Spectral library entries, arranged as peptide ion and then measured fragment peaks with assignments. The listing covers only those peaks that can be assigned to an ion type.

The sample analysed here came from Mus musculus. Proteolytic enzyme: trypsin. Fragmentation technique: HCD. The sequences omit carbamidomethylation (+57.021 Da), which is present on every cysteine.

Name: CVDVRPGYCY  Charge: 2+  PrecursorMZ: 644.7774
1128.51;28 = y9
1029.45;504 = y8
947.44;76 = b8
930.42;24 = b8-NH3
919.45;84 = a8
914.42;242 = y7
815.35;109 = y6
784.38;24 = b7
659.25;115 = y5
630.30;106 = b5
613.28;21 = b5-NH3
602.31;25 = a5
478.18;32 = int(PGYC)
375.13;130 = b3
371.20;46 = int(DVR)
357.12;20 = b3-H2O
342.11;119 = y2
324.10;81 = y2-H2O
318.14;38 = int(PGY)
260.11;134 = b2
256.18;21 = int(VR)
232.11;999 = a2
182.08;84 = y1
155.08;34 = int(PG)
136.08;155 = imm(Y)
133.04;272 = a1
Confidence: very high, 99%

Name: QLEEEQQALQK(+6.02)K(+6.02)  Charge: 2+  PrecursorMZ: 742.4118
1242.67;266 = y10
1224.66;41 = y10-H2O
1179.56;69 = b10-H2O
1113.63;205 = y9
1051.51;65 = b9-H2O
984.59;185 = y8
939.41;108 = b8-NH3
938.42;81 = b8-H2O
868.37;50 = b7-NH3
867.39;53 = b7-H2O
855.54;143 = y7
838.52;104 = y7-NH3
739.32;42 = b6-H2O
733.90;999 = precursor-NH3++
733.41;755 = precursor-H2O++
727.49;142 = y6
710.46;81 = y6-NH3
678.38;67 = y11++
621.84;112 = y10++
612.83;73 = y10-H2O++
612.25;67 = b5-NH3
611.27;49 = b5-H2O
599.43;231 = y5
557.32;73 = y9++
548.31;52 = y9-H2O++
528.39;192 = y4
483.21;81 = b4-NH3
482.22;64 = b4-H2O
415.31;187 = y3
398.28;109 = y3-NH3
397.30;107 = y3-H2O
388.13;42 = int(EEE)
371.19;100 = b3
370.12;51 = int(EEE-H2O)
354.17;164 = b3-NH3
353.18;92 = b3-H2O
287.25;295 = y2
269.24;67 = y2-H2O
263.18;58 = int(QK(+6.02))
259.09;213 = int(EE)
258.11;40 = int(EQ)
257.12;41 = int(QQ)
242.15;254 = b2
241.08;156 = int(EE-H2O)
240.10;46 = int(EQ-H2O)
225.12;189 = b2-NH3
224.14;147 = b2-H2O
214.15;489 = a2
153.13;199 = y1
136.11;97 = y1-NH3
135.12;335 = y1-H2O
102.06;155 = imm(E)
101.07;96 = a1
Confidence: very high, 99%

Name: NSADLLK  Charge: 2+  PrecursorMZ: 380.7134
646.38;454 = y6
559.35;293 = y5
488.31;631 = y4
387.19;106 = int(SADL)
373.28;324 = y3
300.15;183 = int(ADL)
274.10;173 = int(SAD)
260.20;493 = y2
242.19;83 = y2-H2O
202.08;154 = b2
174.09;270 = a2
147.11;999 = y1
130.09;496 = y1-NH3
129.10;579 = y1-H2O
Confidence: very high, 99%

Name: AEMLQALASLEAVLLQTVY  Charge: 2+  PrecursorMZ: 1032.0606
1228.62;201 = b12
1157.59;144 = b11
1010.53;119 = b10-H2O
915.46;138 = b9
828.43;256 = b8
757.39;389 = b7
644.31;506 = b6
573.27;251 = b5
555.26;117 = b5-H2O
492.25;170 = y4-H2O
445.21;334 = b4
444.23;167 = int(MLQA)
417.22;140 = a4
413.24;127 = int(LEAV)
401.20;155 = int(ASLE)
373.19;268 = int(MLQ)
355.23;217 = int(LLQ)
343.20;161 = int(LQT)
332.13;999 = b3
325.19;669 = int(LQT-H2O)
313.19;210 = int(LQA)
281.15;214 = y2
201.09;760 = b2
182.08;220 = y1
173.09;128 = a2
104.05;175 = imm(M)
101.07;177 = imm(Q)
Confidence: very high, 99%